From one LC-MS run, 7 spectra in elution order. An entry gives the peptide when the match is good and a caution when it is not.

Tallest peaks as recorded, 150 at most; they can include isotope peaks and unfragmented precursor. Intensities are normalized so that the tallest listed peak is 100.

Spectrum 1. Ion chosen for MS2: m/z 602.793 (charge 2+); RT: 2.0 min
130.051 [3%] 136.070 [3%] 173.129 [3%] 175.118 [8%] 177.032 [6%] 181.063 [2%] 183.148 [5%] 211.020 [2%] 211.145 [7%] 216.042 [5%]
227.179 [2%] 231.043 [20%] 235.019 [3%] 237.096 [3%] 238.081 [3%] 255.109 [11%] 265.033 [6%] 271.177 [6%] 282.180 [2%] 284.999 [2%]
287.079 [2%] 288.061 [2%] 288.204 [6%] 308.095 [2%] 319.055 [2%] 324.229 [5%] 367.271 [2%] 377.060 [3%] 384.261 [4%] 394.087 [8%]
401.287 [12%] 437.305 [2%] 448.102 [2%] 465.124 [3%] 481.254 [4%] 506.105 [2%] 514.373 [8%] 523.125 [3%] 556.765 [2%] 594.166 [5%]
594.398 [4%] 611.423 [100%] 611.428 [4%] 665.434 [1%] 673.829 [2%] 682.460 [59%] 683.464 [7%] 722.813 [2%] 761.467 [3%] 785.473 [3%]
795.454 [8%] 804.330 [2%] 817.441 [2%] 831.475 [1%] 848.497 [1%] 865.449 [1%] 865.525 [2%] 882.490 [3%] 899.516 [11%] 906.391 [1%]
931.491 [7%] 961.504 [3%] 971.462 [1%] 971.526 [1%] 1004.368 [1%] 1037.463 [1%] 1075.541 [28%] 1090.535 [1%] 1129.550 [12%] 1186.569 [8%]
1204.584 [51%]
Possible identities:
- NC[Glutathione]APIILR (fairly high)
Formula: C49H85N15O16S2
Theoretical neutral mass: 1203.5740 Da
Bond coverage: 7 of 7
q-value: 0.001
Stretches of unproven order: none
What each peak is:
175.12,y1
183.15,internal-PI-CO
211.15,internal-PI
271.18,y2-NH3
282.18,internal-API
288.20,y2
324.23,internal-PII
384.26,y3-NH3
401.29,y3
506.11,b2-NH3
514.37,y4
523.13,b2
594.17,b3
594.40,y5-NH3
611.42,y5
665.43,y6-NH3
682.46,y6
683.46,y6 M+1
1090.54,y7
1204.58,prec

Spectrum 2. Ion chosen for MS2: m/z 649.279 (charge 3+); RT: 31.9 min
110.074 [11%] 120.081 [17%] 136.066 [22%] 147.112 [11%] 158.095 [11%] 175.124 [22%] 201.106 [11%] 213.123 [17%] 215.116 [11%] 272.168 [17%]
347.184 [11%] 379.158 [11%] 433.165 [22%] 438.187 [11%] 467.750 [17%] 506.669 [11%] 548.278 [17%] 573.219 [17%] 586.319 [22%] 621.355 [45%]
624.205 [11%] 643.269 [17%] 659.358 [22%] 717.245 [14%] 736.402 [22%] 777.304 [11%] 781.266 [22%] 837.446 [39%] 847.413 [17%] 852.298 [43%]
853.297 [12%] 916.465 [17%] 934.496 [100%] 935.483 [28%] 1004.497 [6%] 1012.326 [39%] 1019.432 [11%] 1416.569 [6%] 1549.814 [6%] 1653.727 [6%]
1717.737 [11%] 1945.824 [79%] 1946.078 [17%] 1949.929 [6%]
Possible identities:
- RC[Glutathione]ESAC[Carbamidomethyl]PTDFLSVR (very low)
What each peak is:
120.08,immonium F
158.10,y1-NH3
467.75,y8(2+)
506.67,b6(2+)
643.27,prec-H2O(3+)
736.40,y6
781.27,b4
837.45,y7
852.30,b5
853.30,b5 M+1
934.50,y8
1012.33,b6
1945.82,prec

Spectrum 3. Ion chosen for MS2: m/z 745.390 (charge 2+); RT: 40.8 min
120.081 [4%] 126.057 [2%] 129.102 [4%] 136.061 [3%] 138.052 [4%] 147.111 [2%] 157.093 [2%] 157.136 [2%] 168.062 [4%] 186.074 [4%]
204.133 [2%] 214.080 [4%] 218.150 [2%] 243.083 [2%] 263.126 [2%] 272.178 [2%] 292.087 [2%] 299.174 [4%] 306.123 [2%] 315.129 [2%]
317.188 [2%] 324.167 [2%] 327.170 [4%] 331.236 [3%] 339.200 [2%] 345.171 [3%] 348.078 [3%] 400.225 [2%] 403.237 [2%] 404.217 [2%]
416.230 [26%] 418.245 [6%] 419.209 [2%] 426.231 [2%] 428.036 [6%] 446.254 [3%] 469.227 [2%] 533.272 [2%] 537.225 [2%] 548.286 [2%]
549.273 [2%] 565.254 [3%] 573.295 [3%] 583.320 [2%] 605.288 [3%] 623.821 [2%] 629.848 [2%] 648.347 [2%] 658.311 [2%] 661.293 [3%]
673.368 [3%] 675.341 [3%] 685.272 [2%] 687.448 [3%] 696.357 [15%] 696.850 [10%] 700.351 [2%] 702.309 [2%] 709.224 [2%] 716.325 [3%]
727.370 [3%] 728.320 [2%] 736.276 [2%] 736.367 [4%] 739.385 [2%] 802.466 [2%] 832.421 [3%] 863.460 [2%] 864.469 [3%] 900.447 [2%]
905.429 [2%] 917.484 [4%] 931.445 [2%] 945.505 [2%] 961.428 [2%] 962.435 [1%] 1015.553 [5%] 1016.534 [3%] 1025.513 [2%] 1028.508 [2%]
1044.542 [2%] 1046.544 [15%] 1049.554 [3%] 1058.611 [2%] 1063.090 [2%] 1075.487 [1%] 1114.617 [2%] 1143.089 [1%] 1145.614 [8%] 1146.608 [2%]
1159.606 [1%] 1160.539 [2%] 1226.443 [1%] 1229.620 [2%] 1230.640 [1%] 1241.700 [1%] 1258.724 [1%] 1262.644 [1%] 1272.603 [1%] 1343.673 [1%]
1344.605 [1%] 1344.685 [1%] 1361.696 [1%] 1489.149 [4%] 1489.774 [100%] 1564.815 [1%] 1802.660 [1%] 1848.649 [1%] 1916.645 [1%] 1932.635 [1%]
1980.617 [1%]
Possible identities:
- GSSLVEDDKIDLAK (high)
Formula: C63H108N16O25
Theoretical neutral mass: 1488.7672 Da
Bond coverage: 12 of 13
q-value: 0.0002
Stretches of unproven order: G1-S2
What each peak is:
129.10,y1-H2O
147.11,y1
214.08,b3-H2O
218.15,y2
327.17,b4-H2O
331.24,y3
345.17,b4
426.23,b5-H2O
446.25,y4
573.30,b6
629.85,y11(2+)
673.37,y12(2+)
687.45,y6
802.47,y7
917.48,y8
931.45,b9
1016.53,a10
1028.51,y9-H2O
1044.54,b10
1046.54,y9
1145.61,y10
1146.61,y10 M+1
1343.67,b13
1344.69,b13 M+1
1489.77,prec

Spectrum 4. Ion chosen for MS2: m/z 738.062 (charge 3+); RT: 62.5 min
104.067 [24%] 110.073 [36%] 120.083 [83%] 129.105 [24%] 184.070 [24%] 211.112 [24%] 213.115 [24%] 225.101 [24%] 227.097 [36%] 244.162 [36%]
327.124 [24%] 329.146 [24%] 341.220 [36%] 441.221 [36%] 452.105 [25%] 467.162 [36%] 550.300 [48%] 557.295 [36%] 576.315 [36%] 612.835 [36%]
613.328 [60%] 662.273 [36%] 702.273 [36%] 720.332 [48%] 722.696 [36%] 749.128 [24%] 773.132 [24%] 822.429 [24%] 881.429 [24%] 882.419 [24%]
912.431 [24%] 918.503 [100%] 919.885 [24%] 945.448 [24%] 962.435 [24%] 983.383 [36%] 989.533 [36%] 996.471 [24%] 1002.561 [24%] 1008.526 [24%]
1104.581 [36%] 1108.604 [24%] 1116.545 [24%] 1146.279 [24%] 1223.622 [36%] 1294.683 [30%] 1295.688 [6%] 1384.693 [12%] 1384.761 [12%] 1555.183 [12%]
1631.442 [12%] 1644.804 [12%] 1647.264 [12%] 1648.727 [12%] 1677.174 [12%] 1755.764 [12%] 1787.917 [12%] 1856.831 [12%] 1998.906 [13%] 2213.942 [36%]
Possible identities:
- PIYNHVTGLLDAPETIHPPK (medium)
What each peak is:
110.07,immonium H
244.16,y2
341.22,y3
918.50,y8
989.53,y9
1104.58,y10
1108.60,b10
1223.62,b11
1294.68,b12
1295.69,b12 M+1

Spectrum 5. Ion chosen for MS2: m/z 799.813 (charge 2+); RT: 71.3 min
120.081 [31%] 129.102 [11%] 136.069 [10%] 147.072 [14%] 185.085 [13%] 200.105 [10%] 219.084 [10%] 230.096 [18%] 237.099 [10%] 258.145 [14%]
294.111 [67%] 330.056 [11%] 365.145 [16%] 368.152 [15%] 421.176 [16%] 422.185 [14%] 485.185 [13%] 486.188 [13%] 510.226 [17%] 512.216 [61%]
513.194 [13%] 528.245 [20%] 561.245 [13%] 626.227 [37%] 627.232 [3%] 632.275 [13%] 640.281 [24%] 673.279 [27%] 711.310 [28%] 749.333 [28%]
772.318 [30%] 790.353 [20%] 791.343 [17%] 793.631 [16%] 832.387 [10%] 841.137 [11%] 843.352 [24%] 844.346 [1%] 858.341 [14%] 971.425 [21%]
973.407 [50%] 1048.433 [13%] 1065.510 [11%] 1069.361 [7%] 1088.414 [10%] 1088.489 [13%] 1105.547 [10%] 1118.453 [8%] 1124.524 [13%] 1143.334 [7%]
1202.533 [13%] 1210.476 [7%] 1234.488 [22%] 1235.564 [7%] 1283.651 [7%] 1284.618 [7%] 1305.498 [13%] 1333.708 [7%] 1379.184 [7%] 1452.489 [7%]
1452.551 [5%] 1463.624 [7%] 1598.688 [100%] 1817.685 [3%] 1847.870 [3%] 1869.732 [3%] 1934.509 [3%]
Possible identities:
- ASSAS[Phospho]AADFAQFAM[Oxidation]Q (medium)
- ASS[Phospho]ASAADFAQFAM[Oxidation]Q (very low)
- AS[Phospho]SASAADFAQFAM[Oxidation]Q (very low)
The fragments leave the site open.
What each peak is (top candidate):
120.08,immonium F
294.11,y2
365.15,y3
512.22,y4
528.25,b7-H3PO4
626.23,b7
627.23,b7 M+1
640.28,y5
711.31,y6
973.41,y8
1234.49,b12
1305.50,b13
1452.55,b14

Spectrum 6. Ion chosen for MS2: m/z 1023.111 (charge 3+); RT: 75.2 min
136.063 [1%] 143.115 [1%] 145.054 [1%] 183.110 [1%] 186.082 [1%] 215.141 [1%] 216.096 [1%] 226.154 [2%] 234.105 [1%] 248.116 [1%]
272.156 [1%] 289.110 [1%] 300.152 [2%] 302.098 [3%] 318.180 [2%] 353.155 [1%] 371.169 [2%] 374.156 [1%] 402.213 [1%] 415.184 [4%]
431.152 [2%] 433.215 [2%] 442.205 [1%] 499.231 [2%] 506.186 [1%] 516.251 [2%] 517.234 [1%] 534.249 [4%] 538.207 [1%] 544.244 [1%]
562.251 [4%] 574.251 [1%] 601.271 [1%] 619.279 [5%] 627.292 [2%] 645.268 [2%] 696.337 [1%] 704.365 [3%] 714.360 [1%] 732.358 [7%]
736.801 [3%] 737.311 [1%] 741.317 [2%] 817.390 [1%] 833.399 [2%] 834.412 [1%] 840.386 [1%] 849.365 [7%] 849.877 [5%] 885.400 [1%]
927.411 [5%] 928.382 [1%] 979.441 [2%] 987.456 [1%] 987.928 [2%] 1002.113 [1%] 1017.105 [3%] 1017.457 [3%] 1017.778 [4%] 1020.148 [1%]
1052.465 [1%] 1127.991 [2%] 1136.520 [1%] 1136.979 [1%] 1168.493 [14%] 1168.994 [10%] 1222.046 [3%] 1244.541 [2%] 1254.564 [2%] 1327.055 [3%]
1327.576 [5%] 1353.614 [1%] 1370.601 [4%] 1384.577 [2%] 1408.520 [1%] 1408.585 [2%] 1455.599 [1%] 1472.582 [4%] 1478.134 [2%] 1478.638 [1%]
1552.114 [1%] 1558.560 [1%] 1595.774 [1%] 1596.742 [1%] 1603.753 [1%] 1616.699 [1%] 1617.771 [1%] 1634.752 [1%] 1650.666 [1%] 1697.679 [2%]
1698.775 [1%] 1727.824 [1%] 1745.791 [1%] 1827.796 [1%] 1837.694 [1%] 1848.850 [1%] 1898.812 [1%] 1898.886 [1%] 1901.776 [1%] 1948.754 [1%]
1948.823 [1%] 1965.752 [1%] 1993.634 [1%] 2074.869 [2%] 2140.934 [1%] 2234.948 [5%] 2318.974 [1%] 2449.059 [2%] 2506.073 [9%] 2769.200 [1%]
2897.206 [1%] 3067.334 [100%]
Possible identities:
- LGEDFGITC[Carbamidomethyl]TFEPKPM[Oxidation]EGDWNGAGAHTN (high)
Formula: C132H191N35O46S2
Theoretical neutral mass: 3066.3124 Da
Bond coverage: 17 of 27
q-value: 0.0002
Stretches of unproven order: L1-G2, T10-E12, P13-K14, P15-D19, G22-A23, T27-N28
What each peak is:
216.10,y2-H2O
234.11,y2
272.16,a3
300.15,b3
302.10,internal-GED
318.18,internal-FGI
353.16,y3-H2O
371.17,y3
415.18,b4
442.21,y4
499.23,y5
544.24,b5-H2O
562.25,b5
601.27,b6-H2O
619.28,b6
627.29,y7
704.37,a7
714.36,b7-H2O
732.36,b7
736.80,y14(2+)
741.32,y8
833.40,b8
849.37,y16(2+)
927.41,y9
1017.11,prec-H2O(3+)
1017.46,prec-NH3(3+)
1168.49,y21(2+)
1168.99,y21(2+) M+1
1244.54,y23-H2O(2+)
1327.06,y24(2+)
1370.60,b12
1384.58,y25(2+)
1408.59,b26-H2O(2+)
1472.58,y14
1595.77,b14
2074.87,y19
2140.93,b19
2234.95,y20
2318.97,y21-NH3
2449.06,y22
2506.07,y23
2897.21,y26
3067.33,prec

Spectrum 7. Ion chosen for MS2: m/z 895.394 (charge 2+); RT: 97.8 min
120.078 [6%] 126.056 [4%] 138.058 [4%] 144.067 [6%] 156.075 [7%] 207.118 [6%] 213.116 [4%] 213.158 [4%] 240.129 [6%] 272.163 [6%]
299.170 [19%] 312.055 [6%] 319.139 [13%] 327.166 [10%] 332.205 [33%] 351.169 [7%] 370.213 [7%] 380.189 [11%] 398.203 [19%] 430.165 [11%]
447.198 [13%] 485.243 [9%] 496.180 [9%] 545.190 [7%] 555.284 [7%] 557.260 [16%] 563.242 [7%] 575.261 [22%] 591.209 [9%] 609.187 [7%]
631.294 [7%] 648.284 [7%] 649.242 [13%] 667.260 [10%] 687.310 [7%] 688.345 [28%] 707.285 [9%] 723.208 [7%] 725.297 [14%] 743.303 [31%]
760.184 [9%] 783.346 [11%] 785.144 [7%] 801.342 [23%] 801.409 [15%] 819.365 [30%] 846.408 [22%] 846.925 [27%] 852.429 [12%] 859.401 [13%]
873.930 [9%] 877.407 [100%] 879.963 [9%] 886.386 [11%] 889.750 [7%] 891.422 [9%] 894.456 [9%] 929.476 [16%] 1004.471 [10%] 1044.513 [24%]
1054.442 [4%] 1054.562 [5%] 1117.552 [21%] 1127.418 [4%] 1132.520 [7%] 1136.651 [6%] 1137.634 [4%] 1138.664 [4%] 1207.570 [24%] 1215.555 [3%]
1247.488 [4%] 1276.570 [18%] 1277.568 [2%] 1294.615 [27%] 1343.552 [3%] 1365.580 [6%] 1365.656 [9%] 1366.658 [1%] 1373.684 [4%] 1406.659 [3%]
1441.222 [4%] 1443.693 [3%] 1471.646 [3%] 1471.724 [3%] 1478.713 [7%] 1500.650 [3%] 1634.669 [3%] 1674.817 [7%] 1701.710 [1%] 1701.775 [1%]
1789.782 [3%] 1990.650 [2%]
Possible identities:
- S[Phospho]GSLASYDQLLQQYH (low)
- SGS[Phospho]LASYDQLLQQYH (low)
The fragments leave the site open.
What each peak is (top candidate):
156.08,y1
312.06,b3
319.14,y2
327.17,b4-H3PO4
398.20,b5-H3PO4
430.17,y3-NH3
447.20,y3
485.24,b6-H3PO4
496.18,b5
575.26,y4
688.35,y5
801.41,y6
846.41,prec-H3PO4(2+)
886.39,prec-H2O(2+)
929.48,y7
1004.47,b10-H3PO4
1044.51,y8
1117.55,b11-H3PO4
1207.57,y9
1276.57,y10-H2O
1277.57,y10-H2O M+1
1294.62,y10
1365.66,y11
1366.66,y11 M+1
1373.68,b13-H3PO4
1471.65,b13
1478.71,y12
1789.78,prec

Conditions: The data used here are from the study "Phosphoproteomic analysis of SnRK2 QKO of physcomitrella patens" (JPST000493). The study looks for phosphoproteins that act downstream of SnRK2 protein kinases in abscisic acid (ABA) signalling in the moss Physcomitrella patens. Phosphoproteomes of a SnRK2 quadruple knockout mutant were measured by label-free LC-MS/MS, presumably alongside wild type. Recorded for this sample: organism: Physcomitrella patens. The proteins underwent trypsin digestion. Spectra were acquired on TripleTOF 5600.